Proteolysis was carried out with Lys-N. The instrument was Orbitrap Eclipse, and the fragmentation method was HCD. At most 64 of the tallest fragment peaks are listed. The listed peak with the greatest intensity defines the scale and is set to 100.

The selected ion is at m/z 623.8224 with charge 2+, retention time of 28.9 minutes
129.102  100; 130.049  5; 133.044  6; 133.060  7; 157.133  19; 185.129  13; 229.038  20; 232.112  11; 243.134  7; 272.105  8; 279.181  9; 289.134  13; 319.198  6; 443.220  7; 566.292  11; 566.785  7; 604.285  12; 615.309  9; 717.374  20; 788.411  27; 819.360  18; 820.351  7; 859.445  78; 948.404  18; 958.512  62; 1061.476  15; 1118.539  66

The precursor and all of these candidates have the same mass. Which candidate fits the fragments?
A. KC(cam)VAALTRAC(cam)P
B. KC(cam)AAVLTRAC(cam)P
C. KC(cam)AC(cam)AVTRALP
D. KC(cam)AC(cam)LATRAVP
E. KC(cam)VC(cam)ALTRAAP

A, that is, KC(cam)VAALTRAC(cam)P.

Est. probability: 99%
Labelled peaks: y8 = 859.445 | y10 = 1118.539 | y9 = 958.512 | y7 = 788.411 | y6 = 717.374 | internal-AL-CO = 157.133 | internal-AL = 185.129 | b2 = 289.134 | y5 = 604.285 | b10 2+ = 566.292 | precursor-NH3 2+ = 615.309 | b2-NH3 = 272.105 | imm. C(cam) = 133.044